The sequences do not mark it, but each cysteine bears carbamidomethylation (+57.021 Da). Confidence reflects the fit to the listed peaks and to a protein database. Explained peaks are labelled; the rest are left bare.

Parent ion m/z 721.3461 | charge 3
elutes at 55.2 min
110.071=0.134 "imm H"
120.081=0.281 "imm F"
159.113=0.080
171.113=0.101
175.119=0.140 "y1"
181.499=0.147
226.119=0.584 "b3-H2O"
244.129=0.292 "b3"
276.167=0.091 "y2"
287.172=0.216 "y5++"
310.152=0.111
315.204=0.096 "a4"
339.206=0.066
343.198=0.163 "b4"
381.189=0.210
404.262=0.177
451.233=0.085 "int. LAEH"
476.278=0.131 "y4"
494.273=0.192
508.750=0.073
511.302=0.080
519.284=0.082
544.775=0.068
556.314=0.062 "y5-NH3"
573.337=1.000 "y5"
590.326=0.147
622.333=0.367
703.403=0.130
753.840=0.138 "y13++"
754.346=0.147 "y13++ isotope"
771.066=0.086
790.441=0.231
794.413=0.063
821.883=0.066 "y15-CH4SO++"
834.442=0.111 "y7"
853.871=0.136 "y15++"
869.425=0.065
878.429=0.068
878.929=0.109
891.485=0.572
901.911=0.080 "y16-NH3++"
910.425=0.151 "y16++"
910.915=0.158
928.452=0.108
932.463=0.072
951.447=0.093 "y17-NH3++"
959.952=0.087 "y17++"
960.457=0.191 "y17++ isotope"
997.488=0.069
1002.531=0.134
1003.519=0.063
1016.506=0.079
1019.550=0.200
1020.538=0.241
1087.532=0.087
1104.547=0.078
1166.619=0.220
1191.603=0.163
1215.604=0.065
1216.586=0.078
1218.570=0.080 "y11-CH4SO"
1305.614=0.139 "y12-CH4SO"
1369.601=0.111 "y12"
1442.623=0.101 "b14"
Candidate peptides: {"GSVVLAEHSDM[Oxidation]EGNFPTVTR": 0.99}
PTMs: oxidation on M11
Elemental formula: C91H144N26O33S
Theoretical neutral mass: 2161.0110 Da
Precursor mass error: +2.5 ppm
Bond coverage: 11 of 19
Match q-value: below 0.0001
From protein: Vesicle-associated membrane protein, putative (TGME49_230430, A0A125YLL7)
Residues: 11-30
Neutral mass: 2161.016 Da
Apparently also in the isolation window: ATHALQPTGTGSVAFTRPGQGSNAQFQTSLADKTR [z=5] - 310.152 b3, 381.189 b4, 404.262 y3, 494.273 b5, 590.326 y5, 622.333 b6, 790.441 y7, 891.485 y8, 1019.550 y9, 1166.619 y10

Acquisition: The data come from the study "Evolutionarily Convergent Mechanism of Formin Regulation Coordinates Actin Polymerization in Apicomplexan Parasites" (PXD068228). Taxonomy: Toxoplasma gondii ME49. Conditions of this sample: strain: ME49; extract: in-gel tryptic digest. The digestion used trypsin. Instrument of acquisition: Orbitrap Eclipse.